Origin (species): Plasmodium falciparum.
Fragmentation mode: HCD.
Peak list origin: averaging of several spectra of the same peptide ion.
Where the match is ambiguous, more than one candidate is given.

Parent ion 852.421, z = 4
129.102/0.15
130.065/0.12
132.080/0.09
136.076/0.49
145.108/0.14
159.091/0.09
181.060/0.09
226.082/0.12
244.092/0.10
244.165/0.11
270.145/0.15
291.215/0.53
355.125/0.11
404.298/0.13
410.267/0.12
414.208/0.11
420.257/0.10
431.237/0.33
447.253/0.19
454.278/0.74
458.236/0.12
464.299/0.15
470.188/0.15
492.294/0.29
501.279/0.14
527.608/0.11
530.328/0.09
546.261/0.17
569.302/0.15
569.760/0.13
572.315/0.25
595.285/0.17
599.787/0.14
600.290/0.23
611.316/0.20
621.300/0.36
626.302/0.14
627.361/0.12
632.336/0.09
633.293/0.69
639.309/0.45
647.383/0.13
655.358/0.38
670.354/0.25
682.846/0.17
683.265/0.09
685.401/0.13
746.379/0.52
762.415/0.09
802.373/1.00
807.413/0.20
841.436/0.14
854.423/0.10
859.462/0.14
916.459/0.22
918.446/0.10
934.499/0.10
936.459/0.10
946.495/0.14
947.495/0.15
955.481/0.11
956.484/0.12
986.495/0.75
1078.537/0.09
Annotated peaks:
  291.215 y1
  454.278 y2
  569.302 y3
  670.354 y4
  807.413 y5
  936.459 y6
  569.760 y8 2+
  626.302 y9 2+
  682.846 y10 2+
  918.446 y14 2+
  639.309 b4
  802.373 b5
  986.495 b7
  458.236 b3-H2O
  621.300 b4-H2O
  611.316 a4
  226.082 internal-NE-H2O
  244.092 internal-NE
  136.076 immonium Y
  145.108 intact tag
Rank 1: [iTRAQ4plex]-ETTYYLAMLLNNEENVILSDEHTDYK[iTRAQ4plex] (confidence 99%)
Theoretical neutral mass: 3405.6530 Da; Intensity explained: 46%; Bond coverage: 13 of 25